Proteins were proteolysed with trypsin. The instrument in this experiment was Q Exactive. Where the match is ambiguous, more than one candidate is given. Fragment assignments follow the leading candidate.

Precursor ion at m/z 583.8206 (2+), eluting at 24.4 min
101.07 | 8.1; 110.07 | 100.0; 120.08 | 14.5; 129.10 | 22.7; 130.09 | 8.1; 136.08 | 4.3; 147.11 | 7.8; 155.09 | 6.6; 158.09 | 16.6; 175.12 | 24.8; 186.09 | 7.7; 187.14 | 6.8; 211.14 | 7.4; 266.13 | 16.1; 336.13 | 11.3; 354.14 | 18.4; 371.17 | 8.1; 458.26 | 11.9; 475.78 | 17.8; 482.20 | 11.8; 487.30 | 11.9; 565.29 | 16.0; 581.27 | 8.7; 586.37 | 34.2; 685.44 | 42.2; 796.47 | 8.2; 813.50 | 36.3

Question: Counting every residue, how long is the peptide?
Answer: 11 residues.

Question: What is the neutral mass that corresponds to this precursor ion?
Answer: 1165.627 Da. Working: subtract the proton mass 1.00728 from the m/z, then multiply by 2.

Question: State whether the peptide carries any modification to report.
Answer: The answer is no.

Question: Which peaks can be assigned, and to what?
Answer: {"y1 +R": 175.12, "y5": 487.30, "y6 +V": 586.37, "y7 +V": 685.44, "y8 +Q": 813.50, "y9++ +H": 475.78, "b3 +SEH": 354.14, "b4 +Q": 482.20, "b5 +V": 581.27, "y1-NH3": 158.09, "y8-NH3": 796.47, "b3-H2O": 336.13, "internal HQ": 266.13, "Imm-Q": 101.07, "Imm-H": 110.07}

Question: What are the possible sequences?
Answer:
1. SEHQVVAVAAR (firm)

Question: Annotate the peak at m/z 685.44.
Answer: The signal at m/z 685.44 corresponds to y7, namely the last 7 residues (VVAVAAR), charge 1+.

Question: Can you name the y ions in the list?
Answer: y1, y5, y6, y7, y8 and y9.